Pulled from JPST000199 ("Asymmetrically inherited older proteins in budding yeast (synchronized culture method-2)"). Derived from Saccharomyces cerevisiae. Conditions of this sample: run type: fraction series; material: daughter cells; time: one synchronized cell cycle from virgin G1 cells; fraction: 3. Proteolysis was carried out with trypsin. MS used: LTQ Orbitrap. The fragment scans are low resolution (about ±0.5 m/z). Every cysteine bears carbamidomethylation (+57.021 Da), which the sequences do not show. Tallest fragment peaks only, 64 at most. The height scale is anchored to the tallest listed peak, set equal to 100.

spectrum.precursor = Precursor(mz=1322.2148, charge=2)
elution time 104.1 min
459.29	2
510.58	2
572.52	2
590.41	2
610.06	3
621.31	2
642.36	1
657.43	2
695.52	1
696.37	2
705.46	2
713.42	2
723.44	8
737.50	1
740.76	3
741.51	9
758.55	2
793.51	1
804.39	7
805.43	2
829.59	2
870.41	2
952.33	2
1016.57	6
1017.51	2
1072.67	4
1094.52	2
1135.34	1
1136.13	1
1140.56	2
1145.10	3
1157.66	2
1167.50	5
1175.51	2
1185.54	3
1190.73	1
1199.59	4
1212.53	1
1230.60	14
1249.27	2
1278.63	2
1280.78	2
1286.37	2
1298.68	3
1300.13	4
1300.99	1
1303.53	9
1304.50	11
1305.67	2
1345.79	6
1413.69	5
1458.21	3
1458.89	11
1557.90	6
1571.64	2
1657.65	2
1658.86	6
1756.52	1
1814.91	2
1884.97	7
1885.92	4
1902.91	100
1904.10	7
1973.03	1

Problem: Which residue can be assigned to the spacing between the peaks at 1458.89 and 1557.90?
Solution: A residue mass of 99.07, that of valine (V), matches the observed gap of 99.01.

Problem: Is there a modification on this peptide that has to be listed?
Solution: No modification to report.

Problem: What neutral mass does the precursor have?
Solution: Taking the proton mass 1.00728 off the m/z and then multiplying by 2 gives 2642.415 Da.

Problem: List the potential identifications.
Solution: AGIITEGVPFTVIDGTNEASVINVVK
P(correct): 0.99

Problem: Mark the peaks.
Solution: y(4) at 459.29; a(8) at 713.42; b(8)-H2O at 723.44; b(8) at 741.51; y(7) at 758.55; y(8) at 829.59; y(10) at 1072.67; y(22)++ at 1145.10; b(12)-H2O at 1167.50; b(12) at 1185.54; y(12) at 1230.60; b(13)-H2O at 1280.78; b(13) at 1298.68; y(13) at 1345.79; b(14) at 1413.69; y(14) at 1458.89; y(15) at 1557.90; y(16) at 1658.86; b(18) at 1814.91; y(18)-H2O at 1884.97; y(18) at 1902.91; y(18) M+1 at 1904.10